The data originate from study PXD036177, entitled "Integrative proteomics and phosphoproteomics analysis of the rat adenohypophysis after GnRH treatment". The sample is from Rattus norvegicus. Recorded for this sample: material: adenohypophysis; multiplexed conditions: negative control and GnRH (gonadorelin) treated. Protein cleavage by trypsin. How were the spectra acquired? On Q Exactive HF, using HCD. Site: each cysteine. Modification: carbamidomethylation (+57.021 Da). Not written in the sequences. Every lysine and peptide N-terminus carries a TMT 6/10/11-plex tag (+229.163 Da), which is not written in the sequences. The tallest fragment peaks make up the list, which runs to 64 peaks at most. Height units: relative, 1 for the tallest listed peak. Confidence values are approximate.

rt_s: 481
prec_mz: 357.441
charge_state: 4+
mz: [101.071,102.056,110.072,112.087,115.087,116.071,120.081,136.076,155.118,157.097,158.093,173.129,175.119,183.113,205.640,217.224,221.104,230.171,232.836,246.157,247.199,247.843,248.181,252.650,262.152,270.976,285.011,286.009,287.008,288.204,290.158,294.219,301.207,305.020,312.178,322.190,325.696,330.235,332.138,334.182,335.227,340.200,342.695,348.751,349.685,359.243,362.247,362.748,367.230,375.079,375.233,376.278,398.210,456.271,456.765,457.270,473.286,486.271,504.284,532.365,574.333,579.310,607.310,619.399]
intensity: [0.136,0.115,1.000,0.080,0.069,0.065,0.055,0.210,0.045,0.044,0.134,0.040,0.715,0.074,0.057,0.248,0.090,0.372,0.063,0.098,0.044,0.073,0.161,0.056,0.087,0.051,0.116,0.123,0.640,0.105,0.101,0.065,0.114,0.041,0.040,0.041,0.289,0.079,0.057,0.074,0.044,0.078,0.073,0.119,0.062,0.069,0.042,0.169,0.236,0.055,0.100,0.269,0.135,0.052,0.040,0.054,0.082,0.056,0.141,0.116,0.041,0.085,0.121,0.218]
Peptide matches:
  HHYQAGESLR: 0.99
PTMs: only the fixed ones
Molecular formula: C59[13C]4H96N19[15N]O18
Calculated monoisotopic mass: 1425.7316 Da
Bond coverage: 7 of 9
Source protein: Seizure 6-like protein 2 (Sez6l2, A6I9J3)
Taxon: Rattus norvegicus
Stretches of unproven order: A5-E7
Marked peaks: 110.072 imm. H, 175.119 y1, 230.171 tag ion, 367.230 b1, 136.076 imm. Y, 504.284 b2, 101.071 imm. Q, 398.210 b4^2, 158.093 y1-NH3, 102.056 imm. E, 288.204 y2, 375.233 y3, 112.087 imm. R-NH3, 334.182 b3^2, 486.271 b2-H2O, 252.650 b2^2